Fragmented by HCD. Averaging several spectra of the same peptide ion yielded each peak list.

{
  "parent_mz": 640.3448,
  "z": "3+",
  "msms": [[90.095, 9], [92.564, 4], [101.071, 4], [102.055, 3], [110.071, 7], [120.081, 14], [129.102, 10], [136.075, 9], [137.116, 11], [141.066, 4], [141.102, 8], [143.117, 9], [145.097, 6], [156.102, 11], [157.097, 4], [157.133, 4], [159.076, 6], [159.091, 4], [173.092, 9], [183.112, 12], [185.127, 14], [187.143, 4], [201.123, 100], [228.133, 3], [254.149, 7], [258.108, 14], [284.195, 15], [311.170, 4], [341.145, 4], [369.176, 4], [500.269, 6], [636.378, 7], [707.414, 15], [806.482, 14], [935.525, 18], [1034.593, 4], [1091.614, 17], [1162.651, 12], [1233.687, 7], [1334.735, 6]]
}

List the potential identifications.
DIADAVTAAGVEVAK[Label:13C(6)15N(2)]SEVR[Label:13C(6)15N(4)] (confidence 0.99)

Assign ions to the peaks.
{"102.055": "E immonium", "129.102": "int(GV-CO)", "145.097": "int(TA-CO)", "157.097": "int(GV)", "173.092": "int(TA)", "185.127": "y_1", "201.123": "a_2", "228.133": "int(AGV)", "258.108": "int(ADA)", "284.195": "y_2", "500.269": "y_4", "636.378": "y_5", "707.414": "y_6", "806.482": "y_7", "935.525": "y_8", "1034.593": "y_9", "1091.614": "y_10", "1162.651": "y_11", "1233.687": "y_12", "1334.735": "y_13"}

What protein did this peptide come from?
Large ribosomal subunit protein bL9 (rplI, P0A7R1), residues 98 to 116.

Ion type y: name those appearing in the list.
y1, y2, y4, y5, y6, y7, y8, y9, y10, y11, y12 and y13.